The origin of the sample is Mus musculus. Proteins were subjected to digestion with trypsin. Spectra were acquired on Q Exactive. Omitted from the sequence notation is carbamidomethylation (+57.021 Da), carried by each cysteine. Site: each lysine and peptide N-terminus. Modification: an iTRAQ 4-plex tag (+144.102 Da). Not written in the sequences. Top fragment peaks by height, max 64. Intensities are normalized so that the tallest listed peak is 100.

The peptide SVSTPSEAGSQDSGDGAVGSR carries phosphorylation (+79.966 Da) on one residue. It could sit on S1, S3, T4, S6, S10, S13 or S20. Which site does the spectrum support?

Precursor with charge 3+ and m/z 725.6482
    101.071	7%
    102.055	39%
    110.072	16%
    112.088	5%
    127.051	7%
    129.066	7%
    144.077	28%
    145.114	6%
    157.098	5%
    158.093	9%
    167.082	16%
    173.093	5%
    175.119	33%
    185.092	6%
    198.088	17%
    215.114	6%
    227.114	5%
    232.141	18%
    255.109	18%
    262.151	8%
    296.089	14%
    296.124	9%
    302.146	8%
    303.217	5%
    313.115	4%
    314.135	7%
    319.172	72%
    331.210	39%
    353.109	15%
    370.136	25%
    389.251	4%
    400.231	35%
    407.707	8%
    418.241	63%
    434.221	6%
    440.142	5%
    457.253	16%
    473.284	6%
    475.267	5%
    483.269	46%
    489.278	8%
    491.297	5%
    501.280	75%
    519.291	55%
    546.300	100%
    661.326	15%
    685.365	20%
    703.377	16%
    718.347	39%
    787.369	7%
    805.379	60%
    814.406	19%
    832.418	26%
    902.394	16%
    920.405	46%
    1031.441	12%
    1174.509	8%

The location is S10: SVSTPSEAGS[+79.9663]QDSGDGAVGSR. Supporting ion data: y9 at 805.379 and y10 at 920.405. Fit: S10, not S13. A fit to b6 at 703.377 and b7 at 832.418 is obtained with S10 and not with S6. It is S10, and not T4, that fits b4 at 519.291, b6 at 703.377 and b7 at 832.418.

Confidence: 98%
Fragment annotation: 546.300 (y6) | 501.280 (b4-H2O) | 319.172 (y3) | 418.241 (b3) | 805.379 (y9) | 519.291 (b4) | 920.405 (y10) | 102.055 (Imm-E) | 331.210 (b2) | 718.347 (y8) | 400.231 (b3-H2O) | 175.119 (y1) | 832.418 (b7) | 685.365 (b6-H2O) | 814.406 (b7-H2O) | 232.141 (b1) | 703.377 (b6) | 902.394 (y10-H2O) | 167.082 (internal-PS-H2O) | 661.326 (y7) | 1031.441 (y11-NH3) | 158.093 (y1-NH3) | 296.124 (internal-PSE-H2O) | 262.151 (y2) | 1174.509 (y13-H3PO4) | 302.146 (y3-NH3) | 489.278 (y5) | 787.369 (y9-H2O) | 101.071 (Imm-Q) | 129.066 (internal-AG) | 314.135 (internal-PSE) | 185.092 (internal-PS) | 491.297 (a4) | 157.098 (internal-VG) | 112.088 (Imm-R-NH3) | 303.217 (a2)